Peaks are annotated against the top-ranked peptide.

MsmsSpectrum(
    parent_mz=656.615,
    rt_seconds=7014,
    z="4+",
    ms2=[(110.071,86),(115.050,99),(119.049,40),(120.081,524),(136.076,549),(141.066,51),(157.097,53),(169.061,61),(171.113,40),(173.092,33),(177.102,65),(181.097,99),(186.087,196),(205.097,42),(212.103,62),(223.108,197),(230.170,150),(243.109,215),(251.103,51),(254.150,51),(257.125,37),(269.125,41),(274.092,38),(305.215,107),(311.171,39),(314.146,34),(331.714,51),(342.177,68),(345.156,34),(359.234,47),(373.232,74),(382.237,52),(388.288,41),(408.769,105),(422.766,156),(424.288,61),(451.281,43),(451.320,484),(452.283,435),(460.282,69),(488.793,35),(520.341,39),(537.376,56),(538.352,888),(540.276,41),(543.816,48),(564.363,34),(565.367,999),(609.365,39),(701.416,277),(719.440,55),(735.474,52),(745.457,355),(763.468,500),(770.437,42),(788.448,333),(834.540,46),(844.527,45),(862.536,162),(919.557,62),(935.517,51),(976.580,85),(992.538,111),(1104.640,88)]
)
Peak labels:
m/z 115.050: internal GG
m/z 120.081: immonium F
m/z 136.076: immonium Y
m/z 157.097: internal VG
m/z 171.113: internal LG
m/z 173.092: internal TA
m/z 177.102: internal GF-CO
m/z 186.087: internal GQ
m/z 205.097: internal GF
m/z 223.108: internal SY-CO
m/z 243.109: internal GGQ
m/z 251.103: internal SY
m/z 257.125: internal AGQ
m/z 305.215: cleaved tag
m/z 314.146: internal AGQG
m/z 342.177: internal VGGQ
m/z 424.288: a(1)
m/z 451.320: y(1)
m/z 452.283: b(1)
m/z 520.341: y(2)-H2O
m/z 537.376: a(2)
m/z 538.352: y(2)
m/z 540.276: internal PTVGGQ
m/z 565.367: b(2)
m/z 701.416: y(3)
m/z 735.474: a(4)
m/z 745.457: b(4)-H2O
m/z 763.468: b(4)
m/z 770.437: y(4)-H2O
m/z 788.448: y(4)
m/z 834.540: a(5)
m/z 844.527: b(5)-H2O
m/z 862.536: b(5)
m/z 919.557: b(6)
m/z 935.517: y(5)
m/z 976.580: b(7)
m/z 992.538: y(6)
m/z 1104.640: b(8)
ID: (+304.21)-FLPTVGGQLGTAGQGFSYSK(+304.21)
Confidence in the match: 0.99
Molecular formula: C108[13C]14H189N25[15N]4O34 | Calculated mass: 2622.4303 Da | Bonds covered: 13 of 19 | Protein match: Myozenin-1 (MYOZ1, Q9NP98) | Protein positions: 90-109 | Taxon: Homo sapiens | Neutral mass: 2622.431 Da | Stretches of unproven order: P3-T4, L9-Q14

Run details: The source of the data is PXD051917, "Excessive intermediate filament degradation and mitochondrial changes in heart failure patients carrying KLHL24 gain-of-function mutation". The sample under study is from Homo sapiens. Cardiomyocytes were lysed in SDS, reduced, alkylated, digested with trypsin, labelled with TMTpro, pooled and split into 20 high-pH fractions. FFPE heart tissue was digested label-free. Both were run on nanoLC C18 with Orbitrap Exploris 480 DDA. Proteins were digested with trypsin. The fragmentation method was HCD, and the measurements were made on Orbitrap Exploris 480.